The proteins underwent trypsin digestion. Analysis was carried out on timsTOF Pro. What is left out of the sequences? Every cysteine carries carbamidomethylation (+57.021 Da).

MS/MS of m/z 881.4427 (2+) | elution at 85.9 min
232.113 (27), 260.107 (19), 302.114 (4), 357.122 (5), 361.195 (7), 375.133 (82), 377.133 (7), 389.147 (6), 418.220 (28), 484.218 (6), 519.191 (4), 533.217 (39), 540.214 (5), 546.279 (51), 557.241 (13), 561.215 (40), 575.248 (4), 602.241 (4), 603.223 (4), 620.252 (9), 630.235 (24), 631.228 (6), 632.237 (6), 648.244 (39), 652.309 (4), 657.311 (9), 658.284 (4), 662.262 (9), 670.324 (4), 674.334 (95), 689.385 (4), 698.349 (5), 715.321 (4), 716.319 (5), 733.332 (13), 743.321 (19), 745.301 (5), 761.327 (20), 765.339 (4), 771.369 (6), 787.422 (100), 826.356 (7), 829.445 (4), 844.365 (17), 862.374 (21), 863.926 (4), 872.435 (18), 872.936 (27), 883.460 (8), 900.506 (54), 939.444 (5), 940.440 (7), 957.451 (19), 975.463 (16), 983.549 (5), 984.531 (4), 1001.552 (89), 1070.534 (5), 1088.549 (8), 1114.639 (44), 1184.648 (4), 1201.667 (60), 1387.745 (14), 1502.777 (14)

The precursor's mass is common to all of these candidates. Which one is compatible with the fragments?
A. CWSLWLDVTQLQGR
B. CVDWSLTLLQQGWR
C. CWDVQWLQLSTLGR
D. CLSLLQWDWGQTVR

Answer: B

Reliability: secure
Fragment annotation:
| m/z | ion |
|---|---|
| 232.113 | a2 |
| 260.107 | b2 |
| 302.114 | internal DW |
| 357.122 | b3-H2O |
| 361.195 | y2 |
| 375.133 | b3 |
| 389.147 | internal DWS |
| 418.220 | y3 |
| 533.217 | a4 |
| 546.279 | y4 |
| 561.215 | b4 |
| 620.252 | a5 |
| 630.235 | b5-H2O |
| 648.244 | b5 |
| 657.311 | y5-NH3 |
| 674.334 | y5 |
| 733.332 | a6 |
| 743.321 | b6-H2O |
| 761.327 | b6 |
| 787.422 | y6 |
| 844.365 | b7-H2O |
| 862.374 | b7 |
| 872.435 | prec-H2O 2+ |
| 872.936 | prec-NH3 2+ |
| 900.506 | y7 |
| 957.451 | b8-H2O |
| 975.463 | b8 |
| 983.549 | y8-H2O |
| 984.531 | y8-NH3 |
| 1001.552 | y8 |
| 1070.534 | b9-H2O |
| 1088.549 | b9 |
| 1114.639 | y9 |
| 1184.648 | y10-NH3 |
| 1201.667 | y10 |
| 1387.745 | y11 |
| 1502.777 | y12 |